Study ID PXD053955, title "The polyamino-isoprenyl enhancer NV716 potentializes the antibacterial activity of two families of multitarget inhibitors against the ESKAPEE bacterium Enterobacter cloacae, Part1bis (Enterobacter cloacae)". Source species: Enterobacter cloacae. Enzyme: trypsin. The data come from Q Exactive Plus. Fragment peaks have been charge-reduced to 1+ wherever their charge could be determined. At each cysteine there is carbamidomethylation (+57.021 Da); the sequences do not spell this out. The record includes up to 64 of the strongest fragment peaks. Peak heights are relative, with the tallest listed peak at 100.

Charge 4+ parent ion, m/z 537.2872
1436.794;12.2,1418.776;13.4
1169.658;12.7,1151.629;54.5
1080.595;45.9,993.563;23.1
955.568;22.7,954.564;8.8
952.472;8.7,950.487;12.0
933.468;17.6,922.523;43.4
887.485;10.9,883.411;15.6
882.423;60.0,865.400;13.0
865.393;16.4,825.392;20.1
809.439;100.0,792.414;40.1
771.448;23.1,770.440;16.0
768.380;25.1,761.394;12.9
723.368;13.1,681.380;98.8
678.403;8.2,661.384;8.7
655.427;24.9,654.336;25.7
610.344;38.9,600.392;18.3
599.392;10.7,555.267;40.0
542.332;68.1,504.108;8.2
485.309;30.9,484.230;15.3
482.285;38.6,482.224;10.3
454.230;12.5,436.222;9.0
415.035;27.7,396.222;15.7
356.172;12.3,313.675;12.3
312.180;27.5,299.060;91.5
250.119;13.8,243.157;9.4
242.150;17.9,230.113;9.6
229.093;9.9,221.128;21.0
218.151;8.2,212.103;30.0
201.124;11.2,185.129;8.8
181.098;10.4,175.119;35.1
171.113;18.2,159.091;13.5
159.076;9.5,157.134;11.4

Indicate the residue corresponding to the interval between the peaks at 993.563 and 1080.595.
A difference of 87.032 is observed; it matches serine (S), residue mass 87.032.

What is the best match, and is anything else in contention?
{"AFHQAVNNLASALQAQGLHR": "99%"}

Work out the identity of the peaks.
y7 = 809.439; y6 = 681.380; b8 = 882.423; y11 = 1151.629; y10 = 1080.595; y8 = 922.523; y7-NH3 = 792.414; b5 = 555.267; y5 = 610.344; y4 = 482.285; y1 = 175.119; int ASA-H2O = 212.103; y2 = 312.180; b6 = 654.336; b7 = 768.380; y9 = 993.563; int AV = 171.113; int LQ = 242.150; b8-NH3 = 865.393; b4 = 484.230; b3 = 356.172; int LA-CO = 157.134; int NN = 229.093; int ASA = 230.113; int AS = 159.076; int LA = 185.129